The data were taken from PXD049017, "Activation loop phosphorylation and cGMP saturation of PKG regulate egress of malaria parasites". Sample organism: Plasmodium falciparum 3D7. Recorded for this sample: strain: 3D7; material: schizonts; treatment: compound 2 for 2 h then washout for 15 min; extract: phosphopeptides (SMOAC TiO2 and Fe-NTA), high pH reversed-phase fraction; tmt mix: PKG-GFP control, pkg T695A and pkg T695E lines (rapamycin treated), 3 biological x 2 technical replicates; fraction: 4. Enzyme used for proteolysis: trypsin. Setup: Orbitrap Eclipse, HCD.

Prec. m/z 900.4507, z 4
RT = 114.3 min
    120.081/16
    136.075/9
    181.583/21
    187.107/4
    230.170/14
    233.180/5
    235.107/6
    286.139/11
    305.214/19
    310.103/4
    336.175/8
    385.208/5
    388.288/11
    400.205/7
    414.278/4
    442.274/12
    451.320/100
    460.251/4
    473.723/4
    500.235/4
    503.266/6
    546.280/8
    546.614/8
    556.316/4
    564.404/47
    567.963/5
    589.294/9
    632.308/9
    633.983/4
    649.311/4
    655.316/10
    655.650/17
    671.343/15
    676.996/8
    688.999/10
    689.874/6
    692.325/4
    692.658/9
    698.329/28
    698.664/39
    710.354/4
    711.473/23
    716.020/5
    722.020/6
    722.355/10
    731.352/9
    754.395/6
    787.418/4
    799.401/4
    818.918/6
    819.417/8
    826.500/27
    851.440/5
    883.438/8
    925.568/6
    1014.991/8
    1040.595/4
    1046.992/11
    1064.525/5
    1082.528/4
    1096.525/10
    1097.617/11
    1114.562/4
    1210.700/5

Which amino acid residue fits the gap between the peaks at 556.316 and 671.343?
Gap 115.027: aspartate (D), residue mass 115.027.

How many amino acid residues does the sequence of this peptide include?
Length: 22 residues.

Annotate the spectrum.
{"y1": 451.320, "y2": 564.404, "y3": 711.473, "y4": 826.500, "y5": 925.568, "y6": 1040.595, "y7": 1097.617, "y8": 1210.700, "b1": 442.274, "b2": 556.316, "b3": 671.343, "b3^2": 336.175, "b4": 799.401, "b4^2": 400.205, "b5^2": 473.723, "b6^2": 689.874, "b6^3": 460.251, "b7^2": 754.395, "b7^3": 503.266, "b8^2": 818.918, "b8^3": 546.280, "b9^2": 883.438, "b9^3": 589.294, "b10^3": 632.308, "b12-H3PO4^2": 1046.992, "b13-H3PO4^2": 1096.525, "a1": 414.278, "internal-LGD": 286.139, "internal-VLGD": 385.208, "imm F": 120.081, "cleaved tag": 305.214, "b8^3+i": 546.614, "b8^2+i": 819.417}

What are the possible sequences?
{"[TMTpro]-HNDQM[Oxidation]K[TMTpro]EEEES[Phospho]EVVLGDVDFLK[TMTpro]": 0.99}